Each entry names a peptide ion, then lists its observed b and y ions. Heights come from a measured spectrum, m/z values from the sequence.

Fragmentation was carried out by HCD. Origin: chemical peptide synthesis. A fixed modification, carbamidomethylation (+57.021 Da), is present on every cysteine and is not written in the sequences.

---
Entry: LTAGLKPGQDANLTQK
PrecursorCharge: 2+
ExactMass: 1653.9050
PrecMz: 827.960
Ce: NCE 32
mz: [147.113, 215.139, 275.171, 343.198, 376.219, 456.282, 489.303, 526.790, 536.275, 583.812, 584.377, 600.323, 603.346, 640.354, 674.383, 681.429, 685.375, 690.878, 720.894, 754.907, 771.418, 789.410, 866.509, 917.469, 974.490, 981.536, 1052.573, 1071.543, 1166.616, 1199.638, 1279.700, 1312.722, 1369.743, 1380.748, 1440.781, 1508.807]
intensity: [7.4, 8.3, 7.7, 35.7, 15.3, 15.8, 5.0, 1.8, 1.8, 5.3, 3.4, 13.3, 4.8, 2.9, 10.9, 1.2, 3.2, 1.4, 7.7, 1.3, 6.2, 3.5, 1.6, 1.4, 6.2, 4.9, 4.3, 100.0, 9.6, 14.0, 3.9, 1.6, 3.6, 4.2, 3.4, 1.8]
ion: ["y_1", "b_2", "y_2", "b_4", "y_3", "b_5", "y_4", "b_11^2", "y_10^2", "b_12^2", "b_6", "y_11^2", "y_5", "b_13^2", "y_6", "b_7", "y_13^2", "b_14^2", "y_14^2", "b_15^2", "y_15^2", "y_7", "b_9", "y_8", "y_9", "b_10", "b_11", "y_10", "b_12", "y_11", "b_13", "y_12", "y_13", "b_14", "y_14", "b_15"]

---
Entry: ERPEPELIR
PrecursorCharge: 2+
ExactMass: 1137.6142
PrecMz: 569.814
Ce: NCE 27
mz: [175.119, 286.151, 288.203, 314.195, 369.674, 383.204, 401.287, 426.217, 427.243, 482.759, 505.293, 512.246, 609.299, 627.382, 738.342, 756.425, 851.426, 853.478, 964.510]
intensity: [23.8, 30.3, 1.0, 1.0, 0.6, 0.7, 12.8, 1.8, 10.6, 1.0, 100.0, 17.3, 1.1, 29.7, 14.2, 0.6, 9.6, 47.6, 14.2]
ion: ["y_1", "b_2", "y_2", "y_5^2", "b_6^2", "b_3", "y_3", "b_7^2", "y_7^2", "b_8^2", "y_8^2", "b_4", "b_5", "y_5", "b_6", "y_6", "b_7", "y_7", "b_8"]

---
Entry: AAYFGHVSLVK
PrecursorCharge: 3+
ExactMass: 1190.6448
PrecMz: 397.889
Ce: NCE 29
mz: [143.081, 147.113, 246.181, 341.716, 370.227, 443.761, 446.297, 525.293, 545.366, 560.811, 739.446, 886.515]
intensity: [42.6, 98.7, 19.2, 26.4, 61.2, 100.0, 26.9, 77.6, 23.6, 32.8, 78.0, 39.9]
ion: ["b_2", "y_1", "y_2", "y_6^2", "y_7^2", "y_8^2", "y_4", "y_9^2", "y_5", "y_10^2", "y_7", "y_8"]

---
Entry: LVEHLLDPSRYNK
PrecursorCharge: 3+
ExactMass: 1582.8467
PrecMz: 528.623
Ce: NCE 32
mz: [147.113, 213.160, 261.156, 342.202, 382.706, 440.220, 479.261, 496.762, 553.304, 580.320, 592.345, 621.833, 662.356, 667.352, 686.354, 705.429, 719.378, 735.889, 764.405, 820.456, 879.432, 992.516, 1105.600]
intensity: [11.4, 12.2, 2.4, 1.8, 100.0, 3.3, 21.4, 6.5, 9.8, 2.4, 12.6, 15.6, 1.7, 6.9, 24.0, 3.5, 1.8, 9.6, 35.6, 25.8, 12.6, 10.1, 7.5]
ion: ["y_1", "b_2", "y_2", "b_3", "y_6^2", "y_7^2", "b_4", "y_8^2", "y_9^2", "y_4", "b_5", "y_10^2", "b_11^2", "y_5", "y_11^2", "b_6", "b_12^2", "y_12^2", "y_6", "b_7", "y_7", "y_8", "y_9"]

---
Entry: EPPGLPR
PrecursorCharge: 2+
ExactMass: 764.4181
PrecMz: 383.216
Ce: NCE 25
mz: [175.119, 227.103, 270.169, 272.172, 318.695, 385.256, 442.277, 539.330]
intensity: [4.0, 3.8, 96.5, 31.0, 9.0, 4.5, 22.4, 100.0]
ion: ["y_1", "b_2", "y_5^2", "y_2", "y_6^2", "y_3", "y_4", "y_5"]